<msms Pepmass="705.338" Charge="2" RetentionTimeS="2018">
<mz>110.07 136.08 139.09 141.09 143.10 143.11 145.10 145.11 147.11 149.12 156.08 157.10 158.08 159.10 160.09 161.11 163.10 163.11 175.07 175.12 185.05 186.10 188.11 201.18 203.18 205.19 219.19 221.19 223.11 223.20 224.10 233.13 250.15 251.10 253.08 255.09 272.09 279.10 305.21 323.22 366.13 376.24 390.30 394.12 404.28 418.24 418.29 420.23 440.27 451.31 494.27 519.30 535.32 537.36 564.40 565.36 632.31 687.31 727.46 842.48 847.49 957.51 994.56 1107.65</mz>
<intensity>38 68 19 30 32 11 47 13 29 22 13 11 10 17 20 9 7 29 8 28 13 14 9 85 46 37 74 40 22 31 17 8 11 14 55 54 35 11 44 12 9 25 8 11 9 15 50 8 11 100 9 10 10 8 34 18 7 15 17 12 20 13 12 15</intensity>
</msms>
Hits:
- DSSYDDYLK[iTRAQ8plex] 99%
Modified residues: an iTRAQ 8-plex tag on K9; Bond coverage: 5 of 8; Organism: Penaeus vannamei
Peak identities: 136.08 [imm Y]; 175.07 [a2]; 185.05 [b2-H2O]; 272.09 [b3-H2O]; 451.31 [y1]; 564.40 [y2]; 727.46 [y3]; 842.48 [y4]; 957.51 [y5]

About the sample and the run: organism=Penaeus vannamei. The peptides result from digestion with trypsin. Data acquired on Q Exactive HF.